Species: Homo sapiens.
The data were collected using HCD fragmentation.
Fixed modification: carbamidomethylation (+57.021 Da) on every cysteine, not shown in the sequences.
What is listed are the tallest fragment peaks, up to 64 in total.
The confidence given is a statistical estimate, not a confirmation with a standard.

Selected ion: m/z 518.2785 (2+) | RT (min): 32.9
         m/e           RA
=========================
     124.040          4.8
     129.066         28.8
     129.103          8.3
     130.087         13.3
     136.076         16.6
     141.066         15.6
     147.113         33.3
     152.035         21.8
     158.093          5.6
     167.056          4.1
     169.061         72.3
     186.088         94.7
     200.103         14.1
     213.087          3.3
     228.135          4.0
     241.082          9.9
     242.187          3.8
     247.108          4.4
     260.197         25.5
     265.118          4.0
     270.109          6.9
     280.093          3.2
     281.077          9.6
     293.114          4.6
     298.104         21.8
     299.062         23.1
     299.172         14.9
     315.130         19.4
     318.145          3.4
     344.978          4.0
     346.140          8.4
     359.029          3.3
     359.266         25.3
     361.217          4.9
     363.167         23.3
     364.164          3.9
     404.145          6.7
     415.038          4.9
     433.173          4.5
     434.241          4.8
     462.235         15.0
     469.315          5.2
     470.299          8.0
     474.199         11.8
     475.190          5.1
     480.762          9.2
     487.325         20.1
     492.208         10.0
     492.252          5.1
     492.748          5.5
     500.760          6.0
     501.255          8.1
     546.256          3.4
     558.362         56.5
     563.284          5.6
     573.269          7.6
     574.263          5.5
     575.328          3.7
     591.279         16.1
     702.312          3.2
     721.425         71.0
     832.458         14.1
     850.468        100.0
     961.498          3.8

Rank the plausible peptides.
#1 GQEYAQVIK	0.99

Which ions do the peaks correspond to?
129.103 = y(1)-H2O, 130.087 = y(1)-NH3, 136.076 = imm. Y, 147.113 = y(1), 158.093 = a(2), 169.061 = b(2)-NH3, 186.088 = b(2), 200.103 = internal AQ, 228.135 = internal QV, 242.187 = y(2)-H2O, 260.197 = y(2), 265.118 = internal EY-CO, 293.114 = internal EY, 298.104 = b(3)-NH3, 299.172 = internal AQV, 315.130 = b(3), 359.266 = y(3), 361.217 = y(6)++, 363.167 = internal YAQ, 462.235 = internal YAQV, 469.315 = y(4)-H2O, 470.299 = y(4)-NH3, 480.762 = y(8)-H2O++, 487.325 = y(4), 492.208 = internal QEYA, 558.362 = y(5), 721.425 = y(6), 832.458 = y(7)-H2O, 850.468 = y(7), 961.498 = y(8)-NH3

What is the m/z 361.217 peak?
That's y(6)++ at m/z 361.217, in other words the last 6 residues (YAQVIK), charge 2+.